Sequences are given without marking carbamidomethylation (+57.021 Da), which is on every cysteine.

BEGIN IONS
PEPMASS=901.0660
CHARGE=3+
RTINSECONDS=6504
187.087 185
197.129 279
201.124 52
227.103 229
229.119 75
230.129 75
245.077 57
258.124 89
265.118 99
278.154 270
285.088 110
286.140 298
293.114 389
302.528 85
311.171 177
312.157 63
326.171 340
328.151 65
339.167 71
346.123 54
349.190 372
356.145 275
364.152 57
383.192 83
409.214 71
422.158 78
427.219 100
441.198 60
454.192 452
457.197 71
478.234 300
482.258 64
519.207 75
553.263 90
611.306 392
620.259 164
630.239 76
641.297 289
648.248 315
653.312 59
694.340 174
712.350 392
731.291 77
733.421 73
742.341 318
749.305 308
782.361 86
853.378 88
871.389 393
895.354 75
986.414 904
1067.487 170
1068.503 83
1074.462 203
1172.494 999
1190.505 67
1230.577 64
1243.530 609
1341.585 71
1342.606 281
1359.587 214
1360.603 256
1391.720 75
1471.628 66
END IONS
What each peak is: 278.154: y2 +MK, 349.190: y3 +A, 478.234: y4 +E, 641.297: y5 +Y, 742.341: y6 +T, 871.389: y7 +E, 986.414: y8 +D, 1172.494: y9 +W, 1243.530: y10 +A, 1342.606: y11 +V, 1471.628: y12 +E, 286.140: b3 +GLD, 383.192: b4 +P, 482.258: b5 +V, 611.306: b6 +E, 712.350: b7 +T, 1067.487: b10 +PEE, 1359.587: b12 +YE, 853.378: y7-H2O, 694.340: b7-H2O, 1341.585: b12-H2O, 197.129: internal-PV, 201.124: internal-LD-CO, 227.103: internal-PE, 229.119: internal-LD, 230.129: internal-AW-CO, 245.077: internal-DE, 258.124: internal-AW, 265.118: internal-TY, 293.114: internal-EY, 312.157: internal-DPV, 326.171: internal-LDP, 328.151: internal-ETP, 346.123: internal-DET, 356.145: internal-PEE, 364.152: internal-YEA, 422.158: internal-EEY, 427.219: internal-PVET, 441.198: internal-DPVE, 457.197: internal-ETPE, 519.207: internal-PEEY, 648.248: internal-PEEYE, 653.312: internal-PVETPE
ID: GLDPVETPEEYEVAWDETYEAMK, secure
Modified residues: none
Theoretical neutral mass: 2700.1789 Da
Precursor error: -1.0 ppm
Bonds covered: 17 of 22
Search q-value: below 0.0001
Order not shown by the fragments: G1-D3, P8-E10, M22-K23

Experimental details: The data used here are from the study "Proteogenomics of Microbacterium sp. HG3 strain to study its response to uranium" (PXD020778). Organism of origin: Microbacterium sp. Proteins were separated by SDS-PAGE, gel bands were excised and digested with trypsin, and peptides were analysed by nanoLC-MS/MS with a 180-min gradient on a Q Exactive HF. Recorded for this sample: strain: HG3. enzyme=trypsin. Source instrument: Q Exactive HF.